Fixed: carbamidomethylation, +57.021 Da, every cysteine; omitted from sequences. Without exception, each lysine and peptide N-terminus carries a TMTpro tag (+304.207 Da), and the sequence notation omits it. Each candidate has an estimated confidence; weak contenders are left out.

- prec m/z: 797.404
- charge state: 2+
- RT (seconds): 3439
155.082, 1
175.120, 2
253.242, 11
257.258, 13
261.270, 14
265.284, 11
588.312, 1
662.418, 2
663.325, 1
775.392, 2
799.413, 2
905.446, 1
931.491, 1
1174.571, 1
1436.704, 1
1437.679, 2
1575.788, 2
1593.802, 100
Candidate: DQDELTPGTASR
Assignment confidence: probable
PTMs: only the fixed ones | Theoretical neutral mass: 1592.7967 Da | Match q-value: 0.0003 | Measured neutral mass: 1592.793 Da
What each peak is: 175.120 = y1+ +R | 588.312 = y6+ | 931.491 = y9+ +ELT | 1174.571 = y11+ +QD | 663.325 = b3+ +DQD | 905.446 = b5+ +EL | 1593.802 = precursor+

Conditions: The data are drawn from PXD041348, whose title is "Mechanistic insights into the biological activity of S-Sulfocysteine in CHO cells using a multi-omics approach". The sample analysed here came from Cricetulus griseus. Sample details: run type: fraction series; strain: CHO-K1 GS; material: cells; extract: tryptic peptides, high pH reversed-phase fraction; fraction: fraction 1. Enzyme used for proteolysis: trypsin. Instrument: timsTOF Pro.